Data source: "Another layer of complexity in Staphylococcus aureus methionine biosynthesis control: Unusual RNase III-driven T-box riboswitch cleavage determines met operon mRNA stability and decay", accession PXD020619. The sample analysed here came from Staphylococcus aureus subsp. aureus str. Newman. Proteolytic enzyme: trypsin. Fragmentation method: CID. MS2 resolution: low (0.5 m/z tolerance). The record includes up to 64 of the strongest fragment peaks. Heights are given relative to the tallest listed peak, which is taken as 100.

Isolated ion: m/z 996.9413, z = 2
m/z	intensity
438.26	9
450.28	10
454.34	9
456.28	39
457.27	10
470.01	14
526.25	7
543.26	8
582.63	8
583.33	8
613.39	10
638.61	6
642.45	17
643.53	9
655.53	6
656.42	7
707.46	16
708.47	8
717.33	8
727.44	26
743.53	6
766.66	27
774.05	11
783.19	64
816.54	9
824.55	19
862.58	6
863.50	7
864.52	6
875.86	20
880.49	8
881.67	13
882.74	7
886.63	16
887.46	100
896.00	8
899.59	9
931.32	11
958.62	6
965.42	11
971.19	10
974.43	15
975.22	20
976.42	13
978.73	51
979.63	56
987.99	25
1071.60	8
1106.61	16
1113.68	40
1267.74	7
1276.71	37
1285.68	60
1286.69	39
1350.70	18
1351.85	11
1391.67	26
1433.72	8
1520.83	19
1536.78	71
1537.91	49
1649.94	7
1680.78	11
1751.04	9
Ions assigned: [(450.28, "y3 +HQR[Label:13C(6)15N(4)]"), (613.39, "y4 +Y"), (727.44, "y5 +N"), (887.46, "y6 +C[Carbamidomethyl]"), (1113.68, "y8 +LI"), (1276.71, "y9 +Y"), (1391.67, "y10 +D"), (1520.83, "y11 +E"), (1649.94, "y12 +E"), (1751.04, "y13 +T"), (717.33, "b6"), (880.49, "b7 +Y"), (1106.61, "b9 +LI"), (1680.78, "b13"), (816.54, "y12-H2O^2"), (456.28, "b4-NH3"), (862.58, "b7-H2O"), (863.50, "b7-NH3"), (987.99, "p-H2O^2"), (457.27, "b4-NH3+i")]
Interpretation: NQTEEDYLIC[Carbamidomethyl]NYHQR[Label:13C(6)15N(4)] (confidence 0.99)
Formula: C77[13C]6H123N21[15N]4O30S | Precursor error: +0.5 ppm | Share of listed intensity explained: 35% | Bonds covered: 11 of 14 | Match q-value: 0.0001 | Protein's organism: Staphylococcus aureus